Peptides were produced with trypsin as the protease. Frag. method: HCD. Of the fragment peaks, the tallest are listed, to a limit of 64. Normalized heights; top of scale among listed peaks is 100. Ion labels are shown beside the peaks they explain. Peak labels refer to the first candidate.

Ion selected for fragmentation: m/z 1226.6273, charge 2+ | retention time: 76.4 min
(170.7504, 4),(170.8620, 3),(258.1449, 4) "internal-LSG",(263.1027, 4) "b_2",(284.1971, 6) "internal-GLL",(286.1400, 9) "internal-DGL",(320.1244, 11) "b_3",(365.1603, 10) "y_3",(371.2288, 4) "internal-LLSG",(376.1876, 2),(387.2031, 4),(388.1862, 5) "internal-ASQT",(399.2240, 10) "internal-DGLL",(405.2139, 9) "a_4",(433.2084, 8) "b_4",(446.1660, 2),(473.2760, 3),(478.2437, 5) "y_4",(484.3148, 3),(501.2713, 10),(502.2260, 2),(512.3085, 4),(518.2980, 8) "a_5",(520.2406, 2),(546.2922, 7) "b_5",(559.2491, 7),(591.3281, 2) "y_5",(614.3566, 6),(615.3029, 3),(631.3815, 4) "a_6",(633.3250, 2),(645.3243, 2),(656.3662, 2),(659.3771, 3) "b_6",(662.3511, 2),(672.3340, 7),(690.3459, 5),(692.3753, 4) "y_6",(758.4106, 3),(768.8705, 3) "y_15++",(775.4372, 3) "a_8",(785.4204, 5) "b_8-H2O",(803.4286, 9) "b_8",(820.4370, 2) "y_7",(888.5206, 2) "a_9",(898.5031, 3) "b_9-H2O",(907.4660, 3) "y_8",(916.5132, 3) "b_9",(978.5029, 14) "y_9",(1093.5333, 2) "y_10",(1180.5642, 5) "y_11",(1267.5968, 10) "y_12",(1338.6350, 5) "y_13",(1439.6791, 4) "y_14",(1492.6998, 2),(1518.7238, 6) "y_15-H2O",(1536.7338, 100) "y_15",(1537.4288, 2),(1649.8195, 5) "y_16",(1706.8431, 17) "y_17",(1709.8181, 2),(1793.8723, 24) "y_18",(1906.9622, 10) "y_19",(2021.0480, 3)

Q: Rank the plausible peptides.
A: FDGLLLSGLPTASSDASQTLISCR
Probability correct: 0.99